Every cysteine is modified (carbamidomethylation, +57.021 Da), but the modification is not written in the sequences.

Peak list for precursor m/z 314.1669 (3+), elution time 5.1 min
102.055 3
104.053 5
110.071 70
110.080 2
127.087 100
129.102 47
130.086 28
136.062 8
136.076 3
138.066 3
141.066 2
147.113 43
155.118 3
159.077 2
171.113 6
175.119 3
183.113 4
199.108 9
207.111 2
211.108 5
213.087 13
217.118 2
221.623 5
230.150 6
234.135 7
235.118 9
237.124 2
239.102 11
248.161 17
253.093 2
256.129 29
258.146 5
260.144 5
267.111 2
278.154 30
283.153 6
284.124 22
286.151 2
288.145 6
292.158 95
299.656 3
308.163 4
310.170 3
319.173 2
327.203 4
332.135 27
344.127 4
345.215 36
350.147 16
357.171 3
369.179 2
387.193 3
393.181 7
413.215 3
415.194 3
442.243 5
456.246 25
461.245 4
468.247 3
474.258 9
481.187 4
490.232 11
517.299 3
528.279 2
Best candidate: ERELHEK (0.60) / something unlisted (0.40)
Measured neutral mass: 939.479 Da
What each peak is:
imm. H	110.071
y(1)-H2O	129.102
y(1)	147.113
b(4)-NH3²⁺	256.129
y(1)-NH3	130.086
y(2)-H2O	258.146
p-H2O³⁺	308.163
a(1)	102.055
b(3)	415.194
y(3)	413.215
y(3)²⁺	207.111
b(4)	528.279
b(2)	286.151

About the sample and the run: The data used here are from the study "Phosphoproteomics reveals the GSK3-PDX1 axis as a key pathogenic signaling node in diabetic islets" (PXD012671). The study covers Homo sapiens and Mus musculus. The enzyme used for digestion was trypsin. Instrument: Q Exactive, HCD.